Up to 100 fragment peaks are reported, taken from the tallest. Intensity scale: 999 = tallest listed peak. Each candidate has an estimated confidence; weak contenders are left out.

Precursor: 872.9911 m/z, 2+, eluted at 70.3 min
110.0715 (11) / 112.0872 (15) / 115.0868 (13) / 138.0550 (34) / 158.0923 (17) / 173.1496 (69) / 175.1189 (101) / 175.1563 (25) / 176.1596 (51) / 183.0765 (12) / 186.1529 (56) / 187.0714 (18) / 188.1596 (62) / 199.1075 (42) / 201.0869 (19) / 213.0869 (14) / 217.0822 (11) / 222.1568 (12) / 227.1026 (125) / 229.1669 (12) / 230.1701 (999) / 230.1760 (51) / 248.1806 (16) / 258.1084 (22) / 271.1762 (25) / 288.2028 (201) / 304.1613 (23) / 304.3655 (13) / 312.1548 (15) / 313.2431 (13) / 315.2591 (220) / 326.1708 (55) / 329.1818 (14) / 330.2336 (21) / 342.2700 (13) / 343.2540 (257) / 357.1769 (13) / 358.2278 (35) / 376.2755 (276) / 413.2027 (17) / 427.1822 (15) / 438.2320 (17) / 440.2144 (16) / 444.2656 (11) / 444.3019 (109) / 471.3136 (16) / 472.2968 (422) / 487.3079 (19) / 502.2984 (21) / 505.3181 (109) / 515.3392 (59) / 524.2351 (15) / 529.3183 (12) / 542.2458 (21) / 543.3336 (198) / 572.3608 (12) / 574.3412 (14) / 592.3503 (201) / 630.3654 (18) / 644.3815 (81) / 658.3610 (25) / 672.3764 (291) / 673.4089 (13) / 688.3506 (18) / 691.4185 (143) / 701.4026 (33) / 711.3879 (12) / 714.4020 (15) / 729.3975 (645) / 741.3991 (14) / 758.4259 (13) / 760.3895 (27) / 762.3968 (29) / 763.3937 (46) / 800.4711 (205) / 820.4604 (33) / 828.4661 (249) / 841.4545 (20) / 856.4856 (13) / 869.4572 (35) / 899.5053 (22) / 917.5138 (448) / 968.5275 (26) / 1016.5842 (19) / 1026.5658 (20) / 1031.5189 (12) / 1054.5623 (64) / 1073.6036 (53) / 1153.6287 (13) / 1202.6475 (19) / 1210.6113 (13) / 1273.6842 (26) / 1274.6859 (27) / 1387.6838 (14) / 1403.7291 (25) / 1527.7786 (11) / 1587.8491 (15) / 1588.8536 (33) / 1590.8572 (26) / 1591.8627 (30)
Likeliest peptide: [TMT6plex]-LEAEGVPEVSEK[TMT6plex] (99%)
Theoretical neutral mass: 1743.9660 Da | Mass error: +0.9 ppm | Bond coverage: 11 of 11 | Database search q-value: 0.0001 | Protein: Glutaredoxin-3 (GLRX3, O76003) | Residues: 68-79 | Species: Homo sapiens | Residues the ladder does not order: none
Identified fragments: 376.2755 -> y1, 505.3181 -> y2, 592.3503 -> y3, 691.4185 -> y4, 820.4604 -> y5, 917.5138 -> y6, 1016.5842 -> y7, 1073.6036 -> y8, 1202.6475 -> y9, 1273.6842 -> y10, 343.2540 -> b1, 472.2968 -> b2, 543.3336 -> b3, 672.3764 -> b4, 729.3975 -> b5, 828.4661 -> b6, 1054.5623 -> b8, 1153.6287 -> b9, 487.3079 -> y2-H2O, 574.3412 -> y3-H2O, 673.4089 -> y4-H2O, 899.5053 -> y6-H2O, 711.3879 -> b5-H2O, 315.2591 -> a1, 444.3019 -> a2, 515.3392 -> a3, 644.3815 -> a4, 701.4026 -> a5, 800.4711 -> a6, 1026.5658 -> a8, 183.0765 -> EA-H2O internal, 187.0714 -> EG internal, 199.1075 -> PE-CO internal, 201.0869 -> EA internal, 217.0822 -> SE internal, 227.1026 -> PE internal, 258.1084 -> AEG internal, 326.1708 -> VPE internal, 357.1769 -> AEGV internal, 413.2027 -> PEVS internal, 542.2458 -> PEVSE internal, 230.1701 -> cleaved tag, 1274.6859 -> y10 isotope

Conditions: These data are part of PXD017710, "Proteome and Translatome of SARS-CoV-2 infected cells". The analysed material came from Homo sapiens. Conditions of this sample: run type: fraction series; material: cells; fraction: 1. Protease used: trypsin. For these measurements the instrument was Q Exactive HF and fragmentation was done by HCD.